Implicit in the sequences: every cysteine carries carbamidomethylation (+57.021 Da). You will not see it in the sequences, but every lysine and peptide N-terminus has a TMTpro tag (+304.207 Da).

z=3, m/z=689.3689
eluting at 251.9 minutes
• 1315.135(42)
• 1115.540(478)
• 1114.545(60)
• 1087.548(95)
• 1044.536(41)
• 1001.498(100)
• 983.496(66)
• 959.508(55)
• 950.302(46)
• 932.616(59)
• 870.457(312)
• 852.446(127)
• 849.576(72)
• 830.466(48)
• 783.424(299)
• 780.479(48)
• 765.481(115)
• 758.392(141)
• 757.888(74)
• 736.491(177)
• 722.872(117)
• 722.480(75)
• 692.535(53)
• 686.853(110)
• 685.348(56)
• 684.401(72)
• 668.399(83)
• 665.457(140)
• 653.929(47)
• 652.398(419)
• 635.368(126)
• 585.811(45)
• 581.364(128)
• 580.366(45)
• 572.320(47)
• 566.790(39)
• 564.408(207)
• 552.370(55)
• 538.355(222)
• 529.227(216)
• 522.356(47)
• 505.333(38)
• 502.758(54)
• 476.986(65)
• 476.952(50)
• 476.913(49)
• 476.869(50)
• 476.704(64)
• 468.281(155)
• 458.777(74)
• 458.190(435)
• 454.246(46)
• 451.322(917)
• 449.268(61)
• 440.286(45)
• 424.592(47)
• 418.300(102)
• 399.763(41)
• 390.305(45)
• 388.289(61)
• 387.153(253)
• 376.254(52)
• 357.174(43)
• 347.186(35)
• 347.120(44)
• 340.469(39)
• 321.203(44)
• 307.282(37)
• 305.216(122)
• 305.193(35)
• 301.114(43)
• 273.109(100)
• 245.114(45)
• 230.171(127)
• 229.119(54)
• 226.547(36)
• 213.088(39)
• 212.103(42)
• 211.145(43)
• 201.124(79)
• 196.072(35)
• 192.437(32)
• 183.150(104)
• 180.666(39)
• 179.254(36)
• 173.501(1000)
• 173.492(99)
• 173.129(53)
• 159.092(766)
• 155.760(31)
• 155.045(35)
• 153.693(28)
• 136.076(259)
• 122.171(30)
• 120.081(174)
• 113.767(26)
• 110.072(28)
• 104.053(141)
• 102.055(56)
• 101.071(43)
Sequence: YISDSMNWLNSK 99%
PTMs: only the fixed ones | Formula: C80[13C]14H146N18[15N]4O27S | Calculated mass: 2065.0800 Da | Mass error: +2.4 ppm | Explained intensity: 44% | Bond coverage: 11 of 11 | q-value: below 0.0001 | From protein: Heat shock 70 kDa protein 4L (Hspa4l, P48722) | Protein positions: 740-751 | Organism: Mus musculus | Order not shown by the fragments: none
Fragment assignments: 104.053 imm M, 136.076 imm Y, 159.092 imm W, 173.129 internal-IS-CO, 201.124 internal-IS, 305.216 tag ion, 440.286 a1, 451.322 y1, 468.281 b1, 538.355 y2, 581.364 b2, 635.368 y3-NH3, 652.398 y3, 668.399 b3, 765.481 y4, 783.424 b4, 852.446 b5-H2O, 870.457 b5, 983.496 b6-H2O, 1001.498 b6, 1087.548 a7, 1115.540 b7

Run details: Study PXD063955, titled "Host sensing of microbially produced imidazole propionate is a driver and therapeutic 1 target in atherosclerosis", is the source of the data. The analysed material came from Mus musculus. The digest was prepared with trypsin. Instrument: Orbitrap Fusion, HCD.